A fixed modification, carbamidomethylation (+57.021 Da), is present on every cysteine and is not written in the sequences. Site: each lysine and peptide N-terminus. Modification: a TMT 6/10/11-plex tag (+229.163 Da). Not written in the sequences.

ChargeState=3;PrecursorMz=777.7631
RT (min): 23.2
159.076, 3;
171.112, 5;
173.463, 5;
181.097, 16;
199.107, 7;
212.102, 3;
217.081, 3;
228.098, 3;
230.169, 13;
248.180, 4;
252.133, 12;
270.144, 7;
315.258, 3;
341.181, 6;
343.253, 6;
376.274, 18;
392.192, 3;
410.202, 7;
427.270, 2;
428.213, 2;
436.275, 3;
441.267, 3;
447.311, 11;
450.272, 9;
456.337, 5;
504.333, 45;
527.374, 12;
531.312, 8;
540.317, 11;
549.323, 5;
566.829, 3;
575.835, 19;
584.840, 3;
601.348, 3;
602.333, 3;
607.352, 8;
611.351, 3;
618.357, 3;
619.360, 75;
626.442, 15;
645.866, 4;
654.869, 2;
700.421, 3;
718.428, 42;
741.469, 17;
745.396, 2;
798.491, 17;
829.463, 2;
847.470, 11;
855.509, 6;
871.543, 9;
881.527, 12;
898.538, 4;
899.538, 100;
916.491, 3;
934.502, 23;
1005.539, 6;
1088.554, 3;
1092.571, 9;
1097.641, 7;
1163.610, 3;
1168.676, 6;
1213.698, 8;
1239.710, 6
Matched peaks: y1 +K at 376.27 | y2 +A at 447.31 | y3 +G at 504.33 | y4 +N(deam) at 619.36 | y5 +V at 718.43 | y6 +E at 847.47 | y7 +S at 934.50 | y8 +A at 1005.54 | y9 +S at 1092.57 | y10 +A at 1163.61 | b1 +L at 343.25 | b2 +L at 456.34 | b3 +A at 527.37 | b4 +V at 626.44 | b5 +D at 741.47 | b6 +G at 798.49 | b7 +T at 899.54 | b9 +PT at 1097.64 | b10 +A at 1168.68 | b11 +A at 1239.71 | y4-H2O at 601.35 | y4-NH3 at 602.33 | y6-H2O at 829.46 | y7-H2O at 916.49 | b7-H2O at 881.53 | a1 at 315.26 | a7 at 871.54 | internal GT at 159.08 | internal AV at 171.11 | internal TP-H2O at 181.10 | internal TP at 199.11 | internal SE at 217.08 | internal PTA-H2O at 252.13 | internal PTA at 270.14 | internal PTAA at 341.18 | internal PTAAS at 428.21 | tag ion at 230.17
Putative peptide: LLAVDGTPTAASASEVN(deam)GAK [99%]
Modified residues: deamidation on N17; Elemental formula: C95[13C]8H173N23[15N]2O35; Precursor mass error: -2.6 ppm; Explained intensity: 80%; Bond coverage: 18 of 19; Source protein: PWWP domain-containing protein (CTHT_0009460, G0S0B8); Position in protein: 463-482; Measured neutral mass: 2330.267 Da; Stretches of unproven order: P8-T9

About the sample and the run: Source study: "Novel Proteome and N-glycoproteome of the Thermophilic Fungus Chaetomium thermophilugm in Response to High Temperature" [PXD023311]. The biological material was derived from Thermochaetoides thermophila. Sample conditions: strain: CGMCC 3.17990; material: mycelium; medium: CCM medium; time: 3 days growth; temperature: 30, 50 and 55 °C mixed in one TMT set; fraction: 12. Proteolysis was carried out with trypsin. These are HCD spectra acquired on Q Exactive Plus.